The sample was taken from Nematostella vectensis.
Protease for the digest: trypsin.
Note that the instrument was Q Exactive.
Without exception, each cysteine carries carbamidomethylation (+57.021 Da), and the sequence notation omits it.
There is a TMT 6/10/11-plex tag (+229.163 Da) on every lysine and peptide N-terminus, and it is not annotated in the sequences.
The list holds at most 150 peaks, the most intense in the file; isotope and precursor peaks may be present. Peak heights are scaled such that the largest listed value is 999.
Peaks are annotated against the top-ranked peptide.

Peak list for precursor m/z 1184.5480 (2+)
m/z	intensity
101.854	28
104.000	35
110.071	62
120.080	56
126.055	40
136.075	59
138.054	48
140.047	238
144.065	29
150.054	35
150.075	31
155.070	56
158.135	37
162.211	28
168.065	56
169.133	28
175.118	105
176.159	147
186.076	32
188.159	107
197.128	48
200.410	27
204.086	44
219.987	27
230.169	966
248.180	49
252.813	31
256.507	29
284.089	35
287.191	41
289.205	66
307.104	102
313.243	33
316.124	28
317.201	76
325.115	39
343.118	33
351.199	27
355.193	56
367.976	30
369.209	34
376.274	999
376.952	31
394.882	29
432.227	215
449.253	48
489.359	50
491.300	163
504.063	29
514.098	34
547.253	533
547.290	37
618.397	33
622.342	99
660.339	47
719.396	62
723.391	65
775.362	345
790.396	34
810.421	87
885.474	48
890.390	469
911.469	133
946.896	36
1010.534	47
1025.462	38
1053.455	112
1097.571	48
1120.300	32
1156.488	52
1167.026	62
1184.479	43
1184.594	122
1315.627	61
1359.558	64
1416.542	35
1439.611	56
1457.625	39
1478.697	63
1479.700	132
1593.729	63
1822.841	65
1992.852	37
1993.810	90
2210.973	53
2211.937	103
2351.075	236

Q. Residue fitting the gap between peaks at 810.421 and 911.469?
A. Delta = 101.048; match: threonine (T) (residue mass 101.048).

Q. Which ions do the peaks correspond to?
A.
  136.075 immonium Y
  230.169 cleaved tag
  289.205 a1
  317.201 b1
  376.274 y1
  432.227 b2
  491.300 y2
  547.253 b3
  622.342 y3
  660.339 b4
  723.391 y4
  775.362 b5
  810.421 y5
  890.390 b6
  911.469 y6
  1010.534 y7
  1025.462 a7
  1053.455 b7
  1097.571 y8
  1315.627 y10
  1439.611 b11-H2O
  1457.625 b11
  1478.697 y11
  1593.729 y12

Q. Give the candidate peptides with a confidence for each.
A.
1. SDDLDDYMSSVTSTMDK [0.99]

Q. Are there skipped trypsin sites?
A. Count: 0.

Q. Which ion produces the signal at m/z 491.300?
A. Peak at m/z 491.300, assigned y2: the last 2 residues (DK), charge 1+.